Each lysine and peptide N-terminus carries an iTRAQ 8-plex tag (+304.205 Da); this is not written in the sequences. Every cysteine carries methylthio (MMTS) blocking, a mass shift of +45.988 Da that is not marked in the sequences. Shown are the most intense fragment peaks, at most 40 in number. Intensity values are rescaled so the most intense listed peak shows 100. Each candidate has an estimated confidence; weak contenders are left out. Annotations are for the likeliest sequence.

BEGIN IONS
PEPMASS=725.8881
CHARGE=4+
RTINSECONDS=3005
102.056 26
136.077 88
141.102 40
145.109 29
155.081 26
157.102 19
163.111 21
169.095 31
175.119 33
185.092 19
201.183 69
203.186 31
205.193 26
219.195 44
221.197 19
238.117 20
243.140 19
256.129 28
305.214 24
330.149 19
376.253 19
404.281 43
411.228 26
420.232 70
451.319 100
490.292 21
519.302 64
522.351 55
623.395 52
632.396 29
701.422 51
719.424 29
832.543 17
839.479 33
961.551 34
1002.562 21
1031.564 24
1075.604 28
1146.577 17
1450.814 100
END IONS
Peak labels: 451.319 [y1]; 522.351 [y2]; 623.395 [y3]; 839.479 [y5]; 404.281 [b1]; 519.302 [b2]; 632.396 [b3]; 719.424 [b4]; 961.551 [b6]; 1075.604 [b7]; 701.422 [b4-18]; 155.081 [int. PG]; 185.092 [int. SP]; 238.117 [int. PGT-18]; 256.129 [int. PGT]; 102.056 [E immonium]; 136.077 [Y immonium]; 305.214 [whole tag]
Shortlist: {"VDISLENPGTSPALEAYSETAK": "very likely, 90%"}
Mods: only the fixed ones | Formula: C113[13C]14H206N30[15N]2O44 | Monoisotopic mass: 2899.5276 Da | Matched intensity: 51% | Backbone bonds with an ion: 10 of 21 | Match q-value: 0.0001 | From protein: Integrin alpha-2 (ITGA2, P17301) | Residues: 758-779 | Protein's organism: Homo sapiens | Neutral mass: 2899.523 Da | Order taken from the database: L5-E6, P8-Y17, S18-E19

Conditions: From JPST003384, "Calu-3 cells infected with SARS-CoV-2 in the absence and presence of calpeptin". Source species: Homo sapiens. The protein sample was treated with trypsin for digestion. Instrument of acquisition: TripleTOF 5600.